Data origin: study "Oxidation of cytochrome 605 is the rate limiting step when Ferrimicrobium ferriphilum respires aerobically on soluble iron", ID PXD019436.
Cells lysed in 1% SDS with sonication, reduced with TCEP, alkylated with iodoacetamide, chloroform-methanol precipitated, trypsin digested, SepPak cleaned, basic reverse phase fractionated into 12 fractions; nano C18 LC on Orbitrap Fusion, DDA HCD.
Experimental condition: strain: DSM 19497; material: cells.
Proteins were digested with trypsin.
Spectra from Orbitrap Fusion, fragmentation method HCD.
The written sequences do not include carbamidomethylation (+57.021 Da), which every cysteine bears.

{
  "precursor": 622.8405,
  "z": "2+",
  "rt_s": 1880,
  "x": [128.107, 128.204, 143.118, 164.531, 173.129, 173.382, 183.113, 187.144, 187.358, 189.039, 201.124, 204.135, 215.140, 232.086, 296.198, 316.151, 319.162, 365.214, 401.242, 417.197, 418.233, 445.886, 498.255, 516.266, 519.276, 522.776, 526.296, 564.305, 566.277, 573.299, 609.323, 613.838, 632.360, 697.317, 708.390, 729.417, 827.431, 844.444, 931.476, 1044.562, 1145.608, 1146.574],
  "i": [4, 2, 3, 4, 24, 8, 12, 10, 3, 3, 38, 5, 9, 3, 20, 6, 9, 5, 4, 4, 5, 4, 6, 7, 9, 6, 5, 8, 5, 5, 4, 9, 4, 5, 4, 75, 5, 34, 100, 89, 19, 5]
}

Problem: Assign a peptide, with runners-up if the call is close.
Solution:
1) VTLSDPLTVDGK, near certain

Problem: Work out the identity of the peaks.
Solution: {"y2": 204.135, "y3": 319.162, "y4": 418.233, "y5": 519.276, "y6": 632.360, "y7": 729.417, "y7^2": 365.214, "y8": 844.444, "y9": 931.476, "y10": 1044.562, "y11": 1145.608, "b2": 201.124, "b4": 401.242, "b5": 516.266, "y11-H2O^2": 564.305, "b2-H2O": 183.113, "b3-H2O": 296.198, "b5-H2O": 498.255, "b7-H2O": 708.390, "a2": 173.129, "precursor-H2O^2": 613.838, "int. TL-CO": 187.144, "int. TL": 215.140, "int. LSD": 316.151, "int. TLSD": 417.197}